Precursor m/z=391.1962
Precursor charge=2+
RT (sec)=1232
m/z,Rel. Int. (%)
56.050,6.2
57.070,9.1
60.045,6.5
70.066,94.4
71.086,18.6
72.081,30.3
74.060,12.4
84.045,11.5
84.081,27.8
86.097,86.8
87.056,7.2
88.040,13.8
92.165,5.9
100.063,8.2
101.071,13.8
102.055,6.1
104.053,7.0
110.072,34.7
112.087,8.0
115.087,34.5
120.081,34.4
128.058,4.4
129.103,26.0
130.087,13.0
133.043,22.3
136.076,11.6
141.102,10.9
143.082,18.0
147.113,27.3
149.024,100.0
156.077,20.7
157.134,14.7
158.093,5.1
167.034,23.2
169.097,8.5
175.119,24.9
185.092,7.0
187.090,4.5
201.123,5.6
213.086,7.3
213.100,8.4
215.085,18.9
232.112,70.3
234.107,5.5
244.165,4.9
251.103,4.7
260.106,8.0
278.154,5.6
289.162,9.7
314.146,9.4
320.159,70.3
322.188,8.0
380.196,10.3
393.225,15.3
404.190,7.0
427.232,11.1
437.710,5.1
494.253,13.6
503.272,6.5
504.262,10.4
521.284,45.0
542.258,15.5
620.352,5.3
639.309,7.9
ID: AAPDITGH
Probability correct: 99%
Modified residues: none
Chemical formula: C33H52N10O12
Calculated monoisotopic mass: 780.3766 Da
Intensity explained: 36%
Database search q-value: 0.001
Protein: Neuroplastin (Nptn, P97300)
Specificity: one end was not made by the enzyme
Residues whose order the peaks leave open: none
Matched peaks: 156.077 y1 | 213.100 y2 | 314.146 y3 | 427.232 y4 | 542.258 y5 | 639.309 y6 | 320.159 y6++ | 143.082 b2 | 115.087 a2 | 70.066 imm. P | 74.060 imm. T | 86.097 imm. L/I | 88.040 imm. D | 110.072 imm. H

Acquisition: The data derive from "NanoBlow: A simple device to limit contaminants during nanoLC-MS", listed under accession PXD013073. Material from Mus musculus was analysed. Conditions of this sample: material: brain tryptic digest; dose: 100 ng peptide injected. Proteolysis: trypsin. MS2 spectra: HCD, acquired on Q Exactive.